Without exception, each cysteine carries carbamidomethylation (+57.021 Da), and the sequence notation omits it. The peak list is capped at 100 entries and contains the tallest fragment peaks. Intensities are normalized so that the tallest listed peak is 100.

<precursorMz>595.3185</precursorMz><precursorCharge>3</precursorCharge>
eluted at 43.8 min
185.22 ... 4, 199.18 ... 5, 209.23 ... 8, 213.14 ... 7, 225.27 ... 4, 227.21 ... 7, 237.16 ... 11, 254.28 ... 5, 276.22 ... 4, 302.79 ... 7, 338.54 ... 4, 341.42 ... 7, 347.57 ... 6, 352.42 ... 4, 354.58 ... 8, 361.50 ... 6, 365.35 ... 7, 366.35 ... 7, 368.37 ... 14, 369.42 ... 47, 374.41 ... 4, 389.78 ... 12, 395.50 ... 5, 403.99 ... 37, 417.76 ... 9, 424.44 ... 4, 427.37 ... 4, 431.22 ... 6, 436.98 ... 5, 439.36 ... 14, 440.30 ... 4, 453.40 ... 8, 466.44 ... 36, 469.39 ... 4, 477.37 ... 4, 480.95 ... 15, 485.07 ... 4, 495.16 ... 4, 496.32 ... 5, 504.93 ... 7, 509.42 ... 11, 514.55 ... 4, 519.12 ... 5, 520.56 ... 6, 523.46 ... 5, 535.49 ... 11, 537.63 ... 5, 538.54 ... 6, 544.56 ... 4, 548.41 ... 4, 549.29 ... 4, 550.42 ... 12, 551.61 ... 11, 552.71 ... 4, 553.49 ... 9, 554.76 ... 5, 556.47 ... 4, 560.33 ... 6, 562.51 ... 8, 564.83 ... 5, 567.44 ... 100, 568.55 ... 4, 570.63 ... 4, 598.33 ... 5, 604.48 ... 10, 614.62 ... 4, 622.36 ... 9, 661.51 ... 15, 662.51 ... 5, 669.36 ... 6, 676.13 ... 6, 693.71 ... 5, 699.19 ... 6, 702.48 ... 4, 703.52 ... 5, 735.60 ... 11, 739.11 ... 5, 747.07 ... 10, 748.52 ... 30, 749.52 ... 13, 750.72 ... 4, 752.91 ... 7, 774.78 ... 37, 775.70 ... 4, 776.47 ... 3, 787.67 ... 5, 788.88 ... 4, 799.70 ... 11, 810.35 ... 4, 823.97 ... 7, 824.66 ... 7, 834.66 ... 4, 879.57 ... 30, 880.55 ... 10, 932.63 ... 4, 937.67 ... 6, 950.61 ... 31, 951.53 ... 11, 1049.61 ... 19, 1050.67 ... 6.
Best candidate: HVGSKLIVAMSSWLQK
Reliability: firm
Chemical formula: C81H134N22O21S; Precursor mass error: -26.8 ppm; Bonds covered: 10 of 15; Source protein: Apolipoprotein B-100 (APOB, P04114); Protein positions: 1225-1240; Species: Homo sapiens; Order not shown by the fragments: H1-V2, G3-S4, S12-W13, L14-K16
Annotation: 209.23 [a2] | 237.16 [b2] | 276.22 [b3-H2O] | 368.37 [b7++] | 417.76 [b8++] | 453.40 [b9++] | 466.44 [b13+++] | 509.42 [b5] | 553.49 [b11-H2O++] | 556.47 [y4-H2O] | 604.48 [b6-H2O] | 622.36 [b6] | 661.51 [y5] | 662.51 [y5 M+1] | 702.48 [y12++] | 735.60 [b7] | 748.52 [y6] | 749.52 [y6 M+1] | 774.78 [y14++] | 834.66 [b8] | 879.57 [y7] | 880.55 [y7 M+1] | 950.61 [y8] | 951.53 [y8 M+1] | 1049.61 [y9] | 1050.67 [y9 M+1]

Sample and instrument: This sample is of Homo sapiens origin. Conditions of this sample: material: cerebrospinal fluid; clinical group: pneumococcal meningitis; time: hospital admission, before antibiotics. The digestion used trypsin. Spectra were recorded on LTQ Orbitrap using CID fragmentation. Expect fragment mass errors of up to 0.5 m/z.